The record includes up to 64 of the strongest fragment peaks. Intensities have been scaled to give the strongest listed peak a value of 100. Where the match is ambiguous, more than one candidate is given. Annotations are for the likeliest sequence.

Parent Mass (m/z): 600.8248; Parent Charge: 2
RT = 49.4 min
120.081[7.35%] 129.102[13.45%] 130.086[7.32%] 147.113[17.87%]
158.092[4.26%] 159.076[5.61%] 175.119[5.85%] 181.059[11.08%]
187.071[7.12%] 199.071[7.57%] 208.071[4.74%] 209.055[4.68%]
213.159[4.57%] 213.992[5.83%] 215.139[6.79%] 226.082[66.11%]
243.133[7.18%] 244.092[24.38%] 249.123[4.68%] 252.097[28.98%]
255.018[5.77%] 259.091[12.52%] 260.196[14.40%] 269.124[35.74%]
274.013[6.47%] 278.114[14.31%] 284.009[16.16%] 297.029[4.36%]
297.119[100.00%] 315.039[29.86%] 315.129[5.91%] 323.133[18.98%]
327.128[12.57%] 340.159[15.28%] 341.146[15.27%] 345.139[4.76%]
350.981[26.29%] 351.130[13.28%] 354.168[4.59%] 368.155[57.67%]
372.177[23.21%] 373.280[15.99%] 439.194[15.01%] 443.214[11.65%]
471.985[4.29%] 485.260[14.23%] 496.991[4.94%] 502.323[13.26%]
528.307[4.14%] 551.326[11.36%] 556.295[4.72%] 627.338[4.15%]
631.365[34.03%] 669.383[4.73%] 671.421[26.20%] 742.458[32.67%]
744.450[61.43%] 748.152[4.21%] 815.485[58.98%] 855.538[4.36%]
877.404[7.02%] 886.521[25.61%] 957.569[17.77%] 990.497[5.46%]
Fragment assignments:
147.113 y1
260.196 y2
373.280 y3
502.323 y4
631.365 y5
744.450 y6
815.485 y7
886.521 y8
244.092 b2
315.129 b3
129.102 y1-18
130.086 y1-17
226.082 b2-18
297.119 b3-18
368.155 b4-18
439.194 b5-18
215.139 LE-28 internal
243.133 LE internal
259.091 EE internal
354.168 LEE-18 internal
372.177 LEE internal
443.214 ALEE internal
485.260 LEEL internal
Proposed peptides:
- ENAAALEELLK - 0.99
Monoisotopic mass: 1199.6398 Da
Matched intensity: 57%
Precursor neutral mass: 1199.635 Da
Stretches of unproven order: E1-N2

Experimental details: The sample derives from Homo sapiens. Proteins were subjected to digestion with trypsin. Precursor fragmentation: HCD.